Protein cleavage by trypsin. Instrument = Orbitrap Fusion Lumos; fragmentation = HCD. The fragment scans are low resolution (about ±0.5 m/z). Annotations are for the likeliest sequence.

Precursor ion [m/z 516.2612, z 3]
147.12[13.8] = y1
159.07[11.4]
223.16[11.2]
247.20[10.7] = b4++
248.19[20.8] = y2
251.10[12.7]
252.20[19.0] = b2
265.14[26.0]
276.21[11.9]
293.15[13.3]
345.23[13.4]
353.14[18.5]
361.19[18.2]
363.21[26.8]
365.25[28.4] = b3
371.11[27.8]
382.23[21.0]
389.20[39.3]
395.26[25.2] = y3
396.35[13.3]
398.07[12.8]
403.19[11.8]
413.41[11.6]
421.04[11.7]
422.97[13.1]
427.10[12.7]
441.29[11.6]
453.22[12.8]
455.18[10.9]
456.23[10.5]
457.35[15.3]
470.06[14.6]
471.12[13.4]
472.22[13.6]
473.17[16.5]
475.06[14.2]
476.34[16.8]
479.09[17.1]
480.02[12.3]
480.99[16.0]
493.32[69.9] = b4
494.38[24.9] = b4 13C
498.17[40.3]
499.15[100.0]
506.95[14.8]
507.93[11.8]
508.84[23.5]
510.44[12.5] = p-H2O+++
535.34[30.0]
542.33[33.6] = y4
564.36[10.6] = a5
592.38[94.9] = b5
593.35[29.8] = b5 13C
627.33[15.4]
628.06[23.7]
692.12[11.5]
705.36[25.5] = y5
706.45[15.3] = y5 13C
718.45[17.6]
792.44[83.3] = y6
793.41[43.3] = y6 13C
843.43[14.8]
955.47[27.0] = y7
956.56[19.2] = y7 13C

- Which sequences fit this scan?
  * NHLQVYSYFFTK | 99%

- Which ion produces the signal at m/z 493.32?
  Assignment for m/z 493.32: b4, i.e. the first 4 residues (NHLQ), charge 1+.

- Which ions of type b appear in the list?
  b2, b3, b4 and b5.